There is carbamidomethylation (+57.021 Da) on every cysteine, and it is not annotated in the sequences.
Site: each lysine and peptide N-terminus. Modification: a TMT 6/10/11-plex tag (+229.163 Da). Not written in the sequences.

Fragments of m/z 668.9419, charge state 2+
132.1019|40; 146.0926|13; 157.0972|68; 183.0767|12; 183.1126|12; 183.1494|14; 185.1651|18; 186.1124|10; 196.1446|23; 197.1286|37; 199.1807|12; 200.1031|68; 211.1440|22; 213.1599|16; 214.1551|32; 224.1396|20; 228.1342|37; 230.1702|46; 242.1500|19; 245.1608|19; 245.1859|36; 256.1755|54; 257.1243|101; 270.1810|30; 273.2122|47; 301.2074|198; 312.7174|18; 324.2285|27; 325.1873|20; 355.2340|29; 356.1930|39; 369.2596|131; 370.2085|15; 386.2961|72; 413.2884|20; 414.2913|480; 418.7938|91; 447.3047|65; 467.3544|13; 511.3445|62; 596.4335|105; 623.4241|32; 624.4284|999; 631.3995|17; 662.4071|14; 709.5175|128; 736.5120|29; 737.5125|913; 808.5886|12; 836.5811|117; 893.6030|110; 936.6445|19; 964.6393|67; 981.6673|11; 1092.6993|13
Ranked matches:
1. ALPLIVGAQLI (almost certain)
Calculated mass: 1335.8693 Da | Error: -0.0 ppm | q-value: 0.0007 | Protein's organism: Homo sapiens | Precursor neutral mass: 1335.869 Da | Peptide ends: one end was not made by the enzyme
Peaks accounted for:
ion	m/z
y1	132.1019
int VG	157.0972
int LP-CO	183.1494
int IV-CO	185.1651
int AQ	200.1031
int LP	211.1440
int IV	213.1599
int QL-CO	214.1551
int VGA	228.1342
cleaved tag	230.1702
int QL	242.1500
y2	245.1859
int GAQ	257.1243
int IVG	270.1810
a1	273.2122
b1	301.2074
int LPL	324.2285
y3-H2O	355.2340
int VGAQ	356.1930
int GAQL	370.2085
a2	386.2961
b2	414.2913
b3	511.3445
a4	596.4335
b4	624.4284
a5	709.5175
b5	737.5125
a6	808.5886
b6	836.5811
b7	893.6030
a8	936.6445
b8	964.6393
b9	1092.6993

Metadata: This sample is of Homo sapiens origin. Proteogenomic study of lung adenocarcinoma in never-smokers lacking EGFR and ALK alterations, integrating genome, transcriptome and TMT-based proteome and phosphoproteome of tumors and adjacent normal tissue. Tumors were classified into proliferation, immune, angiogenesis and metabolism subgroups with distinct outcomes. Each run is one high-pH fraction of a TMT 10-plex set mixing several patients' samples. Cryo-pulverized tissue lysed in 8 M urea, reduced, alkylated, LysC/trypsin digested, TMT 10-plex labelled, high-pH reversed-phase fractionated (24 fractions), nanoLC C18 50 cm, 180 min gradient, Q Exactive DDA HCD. Experimental condition: material: lung tissue; clinical group: never-smoker lung adenocarcinoma without EGFR or ALK alteration; extract: tryptic peptides, high-pH reversed-phase fraction, global proteome; fraction: 5. The protease here was trypsin. Mass spectrometer Q Exactive, fragmentation HCD.